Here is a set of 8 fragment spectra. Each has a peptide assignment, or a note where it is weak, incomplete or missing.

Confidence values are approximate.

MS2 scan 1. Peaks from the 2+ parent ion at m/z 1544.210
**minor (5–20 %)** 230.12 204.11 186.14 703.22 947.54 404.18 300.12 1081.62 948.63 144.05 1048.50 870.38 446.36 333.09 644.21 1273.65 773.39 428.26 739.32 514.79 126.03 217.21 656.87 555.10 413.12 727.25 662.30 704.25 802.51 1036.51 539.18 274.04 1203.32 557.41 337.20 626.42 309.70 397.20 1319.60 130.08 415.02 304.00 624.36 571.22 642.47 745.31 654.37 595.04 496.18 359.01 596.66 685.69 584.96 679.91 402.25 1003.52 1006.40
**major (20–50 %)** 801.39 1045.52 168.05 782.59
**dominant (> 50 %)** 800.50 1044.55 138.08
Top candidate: none found

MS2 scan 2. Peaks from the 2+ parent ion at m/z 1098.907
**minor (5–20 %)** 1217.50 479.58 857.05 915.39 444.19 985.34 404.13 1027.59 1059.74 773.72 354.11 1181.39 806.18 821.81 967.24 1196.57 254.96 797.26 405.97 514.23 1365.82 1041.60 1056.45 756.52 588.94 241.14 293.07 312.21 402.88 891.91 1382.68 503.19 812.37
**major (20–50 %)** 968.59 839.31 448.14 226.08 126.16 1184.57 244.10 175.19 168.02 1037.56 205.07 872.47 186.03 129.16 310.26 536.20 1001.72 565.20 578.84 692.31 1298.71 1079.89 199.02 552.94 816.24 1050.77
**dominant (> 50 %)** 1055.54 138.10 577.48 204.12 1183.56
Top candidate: ES[Phospho]EENETDKSEFDEGSER
How sure: 85%
Other candidates: ESEENET[Phospho]DKSEFDEGSER (15%)
The fragments leave the site open.
What each peak is, taking the likeliest candidate: 175.19 y1; 199.02 b2-H3PO4; 448.14 y4; 577.48 y5; 692.31 y6; 821.81 y14²⁺; 839.31 y7; 968.59 y8; 1037.56 y9-H2O; 1055.54 y9; 1056.45 y9 M+1; 1183.56 y10; 1184.57 y10 M+1; 1298.71 y11; 1382.68 y12-NH3

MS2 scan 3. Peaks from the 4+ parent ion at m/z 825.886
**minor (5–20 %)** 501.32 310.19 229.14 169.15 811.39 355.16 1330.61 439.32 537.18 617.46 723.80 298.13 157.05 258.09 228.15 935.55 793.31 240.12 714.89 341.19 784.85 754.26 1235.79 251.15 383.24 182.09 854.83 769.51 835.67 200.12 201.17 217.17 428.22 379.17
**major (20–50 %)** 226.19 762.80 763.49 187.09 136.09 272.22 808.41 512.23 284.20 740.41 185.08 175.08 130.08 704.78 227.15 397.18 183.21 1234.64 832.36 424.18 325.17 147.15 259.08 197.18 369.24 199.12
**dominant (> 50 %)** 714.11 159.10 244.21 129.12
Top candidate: KVPVPEGLDLDAWINEPPSDS[Phospho]ESEDEKPK
How sure: 45%
Other candidates: KVPVPEGLDLDAWINEPPS[Phospho]DSESEDEKPK (45%); KVPVPEGLDLDAWINEPPSDSES[Phospho]EDEKPK (5%)
The fragments leave the site open.
What each peak is, taking the likeliest candidate: 129.12 y1-H2O; 147.15 y1; 159.10 imm. W; 187.09 y3²⁺; 226.19 y2-H2O; 244.21 y2; 251.15 y4²⁺; 325.17 b3; 355.16 y3-NH3; 424.18 b4; 501.32 y4; 714.11 y12²⁺ or y13-H3PO4²⁺; 762.80 y13²⁺; 832.36 y7; 935.55 b9; 1234.64 b12; 1235.79 b12 M+1; 1330.61 y11

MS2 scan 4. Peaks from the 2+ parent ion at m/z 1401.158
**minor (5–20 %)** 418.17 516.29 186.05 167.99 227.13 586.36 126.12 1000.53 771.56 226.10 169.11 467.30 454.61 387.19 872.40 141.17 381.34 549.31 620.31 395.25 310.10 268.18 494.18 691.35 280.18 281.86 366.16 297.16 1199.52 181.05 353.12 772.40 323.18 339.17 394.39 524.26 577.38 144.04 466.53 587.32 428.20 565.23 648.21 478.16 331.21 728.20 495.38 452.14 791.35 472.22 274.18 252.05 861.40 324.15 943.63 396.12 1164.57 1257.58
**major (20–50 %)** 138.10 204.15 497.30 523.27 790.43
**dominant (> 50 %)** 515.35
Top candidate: none found

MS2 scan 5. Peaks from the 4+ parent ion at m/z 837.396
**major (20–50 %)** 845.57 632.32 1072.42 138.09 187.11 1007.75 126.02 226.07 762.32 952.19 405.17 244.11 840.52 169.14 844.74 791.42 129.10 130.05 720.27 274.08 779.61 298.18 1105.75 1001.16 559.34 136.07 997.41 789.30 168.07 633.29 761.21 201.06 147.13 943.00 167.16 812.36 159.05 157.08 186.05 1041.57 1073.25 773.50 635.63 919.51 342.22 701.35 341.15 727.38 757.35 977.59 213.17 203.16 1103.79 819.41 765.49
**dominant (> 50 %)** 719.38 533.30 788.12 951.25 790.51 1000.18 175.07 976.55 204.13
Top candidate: none found

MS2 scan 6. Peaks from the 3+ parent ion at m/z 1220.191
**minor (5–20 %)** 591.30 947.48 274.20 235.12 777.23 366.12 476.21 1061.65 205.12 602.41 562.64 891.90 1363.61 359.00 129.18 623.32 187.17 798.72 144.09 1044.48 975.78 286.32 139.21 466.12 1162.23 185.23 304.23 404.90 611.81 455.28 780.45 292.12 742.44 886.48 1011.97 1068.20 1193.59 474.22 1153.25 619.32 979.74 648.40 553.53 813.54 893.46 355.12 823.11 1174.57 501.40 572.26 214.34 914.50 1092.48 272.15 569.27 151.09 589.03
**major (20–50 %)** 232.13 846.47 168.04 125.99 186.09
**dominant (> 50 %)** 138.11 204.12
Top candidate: unassigned

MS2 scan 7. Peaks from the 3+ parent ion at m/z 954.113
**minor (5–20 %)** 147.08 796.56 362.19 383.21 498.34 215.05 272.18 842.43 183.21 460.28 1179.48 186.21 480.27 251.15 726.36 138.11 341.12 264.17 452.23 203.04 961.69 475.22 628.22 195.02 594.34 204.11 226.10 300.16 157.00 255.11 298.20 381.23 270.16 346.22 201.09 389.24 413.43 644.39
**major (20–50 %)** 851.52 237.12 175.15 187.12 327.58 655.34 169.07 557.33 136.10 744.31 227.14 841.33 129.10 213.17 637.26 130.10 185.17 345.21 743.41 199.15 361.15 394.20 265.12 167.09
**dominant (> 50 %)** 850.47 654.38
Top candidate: no reliable match

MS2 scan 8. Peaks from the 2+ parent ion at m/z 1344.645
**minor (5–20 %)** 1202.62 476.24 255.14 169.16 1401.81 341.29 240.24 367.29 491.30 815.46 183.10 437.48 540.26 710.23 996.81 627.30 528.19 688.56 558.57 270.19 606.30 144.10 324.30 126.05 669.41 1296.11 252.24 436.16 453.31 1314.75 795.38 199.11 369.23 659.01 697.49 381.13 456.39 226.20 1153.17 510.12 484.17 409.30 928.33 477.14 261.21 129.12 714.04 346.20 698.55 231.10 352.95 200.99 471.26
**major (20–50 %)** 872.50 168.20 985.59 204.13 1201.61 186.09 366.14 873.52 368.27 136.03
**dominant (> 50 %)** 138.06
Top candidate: no peptide assigned

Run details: Source organism: Mus musculus. Mass spectrometer used: Orbitrap Fusion Lumos. Fragments were measured at unit resolution, so match them within 0.5 m/z.